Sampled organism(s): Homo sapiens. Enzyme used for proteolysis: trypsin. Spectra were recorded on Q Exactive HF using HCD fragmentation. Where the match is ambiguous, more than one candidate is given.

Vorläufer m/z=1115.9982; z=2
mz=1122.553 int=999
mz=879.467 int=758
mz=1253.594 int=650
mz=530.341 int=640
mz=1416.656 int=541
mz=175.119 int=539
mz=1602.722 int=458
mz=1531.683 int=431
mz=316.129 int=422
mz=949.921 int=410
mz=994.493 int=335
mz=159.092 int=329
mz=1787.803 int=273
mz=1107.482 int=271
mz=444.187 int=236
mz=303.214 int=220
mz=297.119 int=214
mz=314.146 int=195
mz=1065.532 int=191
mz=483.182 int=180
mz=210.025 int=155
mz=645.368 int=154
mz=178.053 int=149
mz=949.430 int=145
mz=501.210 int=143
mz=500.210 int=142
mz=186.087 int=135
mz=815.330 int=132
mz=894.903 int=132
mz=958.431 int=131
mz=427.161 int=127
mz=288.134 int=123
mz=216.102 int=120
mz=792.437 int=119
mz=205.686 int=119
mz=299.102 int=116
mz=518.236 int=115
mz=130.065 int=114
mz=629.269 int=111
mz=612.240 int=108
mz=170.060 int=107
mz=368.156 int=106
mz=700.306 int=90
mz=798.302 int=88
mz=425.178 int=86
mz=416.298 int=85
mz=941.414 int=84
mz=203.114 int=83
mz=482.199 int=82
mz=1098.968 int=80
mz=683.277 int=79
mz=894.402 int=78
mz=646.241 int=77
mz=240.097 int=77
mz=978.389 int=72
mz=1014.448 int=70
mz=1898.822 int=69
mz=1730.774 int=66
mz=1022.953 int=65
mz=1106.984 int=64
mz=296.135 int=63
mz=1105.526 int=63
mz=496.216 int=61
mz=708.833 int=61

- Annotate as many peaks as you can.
  159.092,W immonium
175.119,y1
186.087,internal-QG
288.134,a2
303.214,y2
314.146,internal-QGQ
316.129,b2
416.298,y3
427.161,b3-NH3
444.187,b3
501.210,b4
530.341,y4
612.240,b5-NH3
629.269,b5
645.368,y5
683.277,b6-NH3
700.306,b6
708.833,y12^2
792.437,y6
798.302,b7-NH3
815.330,b7
879.467,y7
894.402,y16^2
894.903,y16^2 isotope
949.430,y17-H2O^2
949.921,y17-NH3^2
958.431,y17^2
978.389,b8
994.493,y8
1014.448,y18-NH3^2
1022.953,y18^2
1065.532,y9
1105.526,y10-NH3
1106.984,precursor-H2O^2
1107.482,precursor-NH3^2
1122.553,y10
1253.594,y11
1416.656,y12
1531.683,y13
1602.722,y14
1730.774,y15
1787.803,y16
1898.822,y17-NH3

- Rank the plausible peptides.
  WEQGQADYMGADSFDNIKR
Certainty: almost certain, 99%